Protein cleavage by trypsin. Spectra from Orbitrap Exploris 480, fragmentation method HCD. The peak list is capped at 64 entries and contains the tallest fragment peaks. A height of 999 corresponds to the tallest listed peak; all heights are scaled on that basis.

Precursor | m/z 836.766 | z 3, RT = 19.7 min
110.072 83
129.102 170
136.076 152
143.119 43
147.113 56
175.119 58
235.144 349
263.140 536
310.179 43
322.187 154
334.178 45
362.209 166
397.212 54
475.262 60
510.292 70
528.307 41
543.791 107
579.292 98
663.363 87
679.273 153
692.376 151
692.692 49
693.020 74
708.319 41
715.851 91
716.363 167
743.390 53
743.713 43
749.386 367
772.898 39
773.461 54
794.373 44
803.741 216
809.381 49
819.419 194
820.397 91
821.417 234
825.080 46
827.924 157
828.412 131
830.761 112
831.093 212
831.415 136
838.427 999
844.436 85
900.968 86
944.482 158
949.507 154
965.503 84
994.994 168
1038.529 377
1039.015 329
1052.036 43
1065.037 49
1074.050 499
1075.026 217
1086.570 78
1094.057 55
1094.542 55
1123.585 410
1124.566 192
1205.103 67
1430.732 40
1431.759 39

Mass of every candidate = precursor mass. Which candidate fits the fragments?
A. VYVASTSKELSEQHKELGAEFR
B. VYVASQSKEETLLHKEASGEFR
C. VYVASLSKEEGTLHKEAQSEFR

Pick A, VYVASTSKELSEQHKELGAEFR.

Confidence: 99%
Fragment assignments:
| m/z | ion |
|---|---|
| 110.072 | Imm-H |
| 136.076 | Imm-Y |
| 175.119 | y1 |
| 235.144 | a2 |
| 263.140 | b2 |
| 322.187 | y2 |
| 334.178 | internal YVA |
| 362.209 | b3 |
| 475.262 | y8²⁺ |
| 543.791 | y9²⁺ |
| 579.292 | y5 |
| 692.376 | y6 |
| 715.851 | y12²⁺ |
| 716.363 | y19³⁺ |
| 749.386 | y20³⁺ |
| 803.741 | y21³⁺ |
| 819.419 | b8-NH3 |
| 821.417 | y7 |
| 827.924 | y14-H2O²⁺ |
| 828.412 | y14-NH3²⁺ |
| 830.761 | p-H2O³⁺ |
| 831.093 | p-NH3³⁺ |
| 844.436 | b15²⁺ |
| 900.968 | y15²⁺ |
| 944.482 | y16²⁺ |
| 949.507 | y8 |
| 965.503 | b9 |
| 994.994 | y17²⁺ |
| 1038.529 | y18²⁺ |
| 1065.037 | y19-H2O²⁺ |
| 1074.050 | y19²⁺ |
| 1086.570 | y9 |
| 1094.057 | b20²⁺ |
| 1123.585 | y20²⁺ |
| 1205.103 | y21²⁺ |